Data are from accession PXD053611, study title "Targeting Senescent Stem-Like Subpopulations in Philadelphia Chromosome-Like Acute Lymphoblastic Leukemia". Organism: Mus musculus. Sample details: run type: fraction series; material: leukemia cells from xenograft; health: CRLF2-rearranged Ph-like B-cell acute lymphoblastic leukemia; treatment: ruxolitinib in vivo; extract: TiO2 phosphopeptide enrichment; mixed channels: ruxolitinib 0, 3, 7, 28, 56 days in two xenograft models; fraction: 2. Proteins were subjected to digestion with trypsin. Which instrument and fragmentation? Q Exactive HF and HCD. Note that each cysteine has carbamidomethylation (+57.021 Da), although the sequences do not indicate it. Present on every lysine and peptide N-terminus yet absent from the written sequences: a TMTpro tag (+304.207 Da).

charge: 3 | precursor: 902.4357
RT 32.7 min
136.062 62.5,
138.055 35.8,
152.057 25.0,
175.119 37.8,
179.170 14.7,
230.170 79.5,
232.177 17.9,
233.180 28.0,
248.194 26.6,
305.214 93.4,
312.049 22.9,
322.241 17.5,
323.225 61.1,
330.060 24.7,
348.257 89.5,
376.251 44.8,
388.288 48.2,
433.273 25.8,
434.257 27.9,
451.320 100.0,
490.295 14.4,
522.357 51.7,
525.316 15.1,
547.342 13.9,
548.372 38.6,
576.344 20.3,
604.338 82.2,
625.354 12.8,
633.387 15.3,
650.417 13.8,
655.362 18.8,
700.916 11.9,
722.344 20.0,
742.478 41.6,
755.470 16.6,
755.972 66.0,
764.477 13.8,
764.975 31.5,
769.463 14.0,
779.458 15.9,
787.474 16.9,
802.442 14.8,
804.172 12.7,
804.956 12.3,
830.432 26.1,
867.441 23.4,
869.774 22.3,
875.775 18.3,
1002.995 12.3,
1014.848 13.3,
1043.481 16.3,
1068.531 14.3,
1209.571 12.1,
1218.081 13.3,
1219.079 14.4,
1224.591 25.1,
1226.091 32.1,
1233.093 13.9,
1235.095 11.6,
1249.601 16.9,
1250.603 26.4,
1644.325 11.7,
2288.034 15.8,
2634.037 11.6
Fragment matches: 451.320: y1, 305.214: whole tag, 348.257: a1, 604.338: b3, 522.357: y2, 376.251: b1, 830.432: b5, 869.774: prec-H3PO4+++, 576.344: a3, 1043.481: b15-H3PO4++, 779.458: y4, 633.387: y3-NH3, 802.442: a5, 490.295: b2, 1068.531: y6, 650.417: y3
Ranking: {"ANNPEQNRLS[Phospho]ECEEQAK": 0.99}
Mods: phosphorylation on S10 | Calculated monoisotopic mass: 2704.2773 Da | Intensity explained: 35% | Precursor neutral mass: 2704.285 Da | Stretches of unproven order: P4-E5, Q6-E11, C12-E13